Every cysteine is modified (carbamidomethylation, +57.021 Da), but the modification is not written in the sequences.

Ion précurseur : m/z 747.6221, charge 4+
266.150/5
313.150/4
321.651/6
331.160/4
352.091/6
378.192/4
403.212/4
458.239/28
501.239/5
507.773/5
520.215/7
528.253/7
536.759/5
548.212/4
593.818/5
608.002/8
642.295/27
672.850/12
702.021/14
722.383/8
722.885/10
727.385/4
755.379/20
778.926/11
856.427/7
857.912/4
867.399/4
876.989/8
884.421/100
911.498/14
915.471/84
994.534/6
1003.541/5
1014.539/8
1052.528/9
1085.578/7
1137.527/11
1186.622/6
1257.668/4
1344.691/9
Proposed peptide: RNEQNLEPSS(ph)PVLVSATAVPAESKPMR, 95%
Elemental formula: C123H208N37O45PS
Monoisotopic mass: 2986.4583 Da
Error: +0.3 ppm
Matched intensity: 91%
Bonds covered: 14 of 26
Order taken from the database: R1-Q4, P8-S10, P11-V12, P20-K24, P25-R27
Interpreted peaks: 321.651 is b5^2, 331.160 is SATA internal, 352.091 is PSS(ph) internal, 378.192 is b6^2, 403.212 is y3, 458.239 is y8^2, 507.773 is y9^2, 528.253 is b4, 548.212 is PSS(ph)PV internal, 593.818 is y11^2, 642.295 is b5, 672.850 is y13^2, 702.021 is y20^3, 722.383 is y14^2, 722.885 is y14^2 iso1, 727.385 is a6, 755.379 is b6, 778.926 is y15^2, 856.427 is a7, 867.399 is b7-17, 876.989 is y17^2, 884.421 is b7, 911.498 is y18-98^2, 915.471 is y8, 1003.541 is y20-98^2, 1014.539 is y9, 1052.528 is y20^2, 1085.578 is y10, 1137.527 is b10-98, 1186.622 is y11, 1257.668 is y12, 1344.691 is y13

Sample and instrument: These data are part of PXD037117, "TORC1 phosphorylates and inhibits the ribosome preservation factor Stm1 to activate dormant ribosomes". Species listed for the study: Saccharomyces cerevisiae and Homo sapiens. Conditions of this sample: extract: phosphopeptides (Fe(III)-IMAC enrichment). Data were collected on Orbitrap Fusion Lumos.